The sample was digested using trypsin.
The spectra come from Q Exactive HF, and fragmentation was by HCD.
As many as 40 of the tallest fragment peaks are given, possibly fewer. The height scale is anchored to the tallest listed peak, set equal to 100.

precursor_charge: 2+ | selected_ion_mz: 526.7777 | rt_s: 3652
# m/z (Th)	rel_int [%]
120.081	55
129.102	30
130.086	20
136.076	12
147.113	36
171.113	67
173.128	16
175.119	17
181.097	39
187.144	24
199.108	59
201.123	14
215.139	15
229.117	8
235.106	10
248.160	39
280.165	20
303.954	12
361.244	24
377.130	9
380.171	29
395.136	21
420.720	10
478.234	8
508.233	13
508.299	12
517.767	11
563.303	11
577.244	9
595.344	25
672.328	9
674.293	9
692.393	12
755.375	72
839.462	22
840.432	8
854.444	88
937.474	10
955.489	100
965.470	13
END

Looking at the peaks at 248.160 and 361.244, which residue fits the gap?
The spacing of 113.084 matches leucine or isoleucine (L/I), whose residue mass is 113.084.

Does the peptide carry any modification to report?
Yes, it has carbamidomethylation on C4.

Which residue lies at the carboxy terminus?
K, lysine.

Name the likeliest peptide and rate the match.
1. PTVC(cam)SFLTK (very strong, 99%)

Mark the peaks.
[(955.489, "y8"), (854.444, "y7"), (755.375, "y6"), (171.113, "a2"), (199.108, "b2"), (120.081, "Imm-F"), (248.160, "y2"), (181.097, "b2-H2O"), (147.113, "y1"), (129.102, "y1-H2O"), (595.344, "y5"), (361.244, "y3"), (187.144, "LT-CO internal"), (395.136, "C(cam)SF internal"), (130.086, "y1-NH3"), (280.165, "b3-H2O"), (173.128, "TV-CO internal"), (215.139, "LT internal"), (201.123, "TV internal"), (517.767, "precursor-H2O++"), (235.106, "SF internal"), (937.474, "y8-H2O"), (674.293, "b6-H2O"), (377.130, "C(cam)SF-H2O internal")]

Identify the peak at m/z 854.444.
For m/z 854.444, the assignment is y7: the last 7 residues (VCSFLTK), charge 1+.

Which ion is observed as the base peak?
The annotation at m/z 955.489 is y8, which stands for the last 8 residues (TVCSFLTK), charge 1+.

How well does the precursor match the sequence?
m/z calculated: 526.7759. Resulting error: +3.4 ppm.

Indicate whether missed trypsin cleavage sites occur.
None were missed.